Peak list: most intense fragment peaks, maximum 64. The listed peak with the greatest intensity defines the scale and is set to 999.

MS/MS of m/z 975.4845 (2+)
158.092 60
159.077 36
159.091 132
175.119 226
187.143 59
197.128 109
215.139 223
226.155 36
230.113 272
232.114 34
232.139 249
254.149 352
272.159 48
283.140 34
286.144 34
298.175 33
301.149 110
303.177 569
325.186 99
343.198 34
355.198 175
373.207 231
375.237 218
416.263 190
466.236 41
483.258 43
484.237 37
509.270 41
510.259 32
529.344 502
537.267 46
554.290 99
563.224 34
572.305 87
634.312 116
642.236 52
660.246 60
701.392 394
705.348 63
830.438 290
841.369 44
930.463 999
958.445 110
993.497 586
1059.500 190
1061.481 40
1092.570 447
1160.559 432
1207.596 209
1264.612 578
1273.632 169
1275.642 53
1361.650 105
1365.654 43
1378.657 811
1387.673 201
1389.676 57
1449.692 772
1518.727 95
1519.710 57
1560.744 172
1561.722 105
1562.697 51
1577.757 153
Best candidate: GTLTQANGDVYEGDLIAGR
ID confidence: 99%
Not ruled out: none
Modifications: none; Precursor error: +2.8 ppm; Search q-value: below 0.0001; Protein: MORN repeat protein (SPO0425, Q5LWB7); Location: 212-230; Organism: Ruegeria pomeroyi; Precursor neutral mass: 1948.954 Da
Ions assigned:
y1-NH3 158.09
b2 159.08
y1 175.12
internal-TL-CO 187.14
internal-TL-H2O 197.13
internal-TL 215.14
internal-TQ 230.11
y2 232.14
b3-H2O 254.15
b3 272.16
internal-TQA-H2O 283.14
internal-TQA 301.15
y3 303.18
internal-LTQ-H2O 325.19
internal-LTQ 343.20
b4-H2O 355.20
b4 373.21
y4 416.26
b5-H2O 483.26
b5-NH3 484.24
y5 529.34
b6-H2O 554.29
b6 572.31
y7 701.39
y8 830.44
b9-NH3 841.37
y9 993.50
y10 1092.57
y11 1207.60
y12 1264.61
y13 1378.66
y14 1449.69
y15-NH3 1560.74
y15 1577.76
Probably mixed in: WSGTMNLTEPQAGSDLSR, 2+, precursor 975.45. Ions: y3 375.24, b5 563.22, y6 634.31, y7 705.35, y9 930.46, y10 1059.50, y11 1160.56, y12 1273.63, y13 1387.67, y14 1518.73

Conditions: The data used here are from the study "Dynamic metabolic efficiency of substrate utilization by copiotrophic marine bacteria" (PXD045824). Species in the dataset: Alteromonas macleodii and Ruegeria pomeroyi DSS-3. Conditions of this sample: strain: DSS-3; material: cells; medium: acetate. enzyme=trypsin. The peptides were measured on Orbitrap Fusion.